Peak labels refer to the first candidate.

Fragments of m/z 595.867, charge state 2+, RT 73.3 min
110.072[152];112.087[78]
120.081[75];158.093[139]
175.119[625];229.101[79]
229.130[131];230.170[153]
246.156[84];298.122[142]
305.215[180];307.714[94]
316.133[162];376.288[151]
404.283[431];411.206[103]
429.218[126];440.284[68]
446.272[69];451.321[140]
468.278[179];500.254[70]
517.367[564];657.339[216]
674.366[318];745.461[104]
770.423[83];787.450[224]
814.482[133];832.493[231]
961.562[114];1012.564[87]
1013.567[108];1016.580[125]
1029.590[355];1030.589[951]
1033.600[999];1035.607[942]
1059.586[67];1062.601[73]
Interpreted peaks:
175.119,y1 +R
246.156,y2 +A
446.272,y4 +SI
674.366,y6 +PM
787.450,y7 +L
404.283,b1 +(+304.21)-V
517.367,b2 +L
745.461,b4 +PM
832.493,b5 +S
158.093,y1-NH3
229.130,y2-NH3
657.339,y6-NH3
770.423,y7-NH3
814.482,b5-H2O
376.288,a1
298.122,int(PMS-H2O)
316.133,int(PMS)
429.218,int(LPMS)
500.254,int(PMSIA)
112.087,immonium R-NH3
305.215,intact tag
Sequence: (+304.21)-VLPMSIAR
Probability: 80%
Competing matches: (+304.21)-VIPMSLAR 20%
The I/L forms fit the peaks equally well.
Measured neutral mass: 1189.719 Da

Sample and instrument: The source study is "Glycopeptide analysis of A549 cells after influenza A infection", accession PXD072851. Recorded for this sample: organism: Homo sapiens; influenza A virus; strain: A549; material: cells; fraction: F14. Cleavage enzyme: trypsin. Dissociation method: HCD.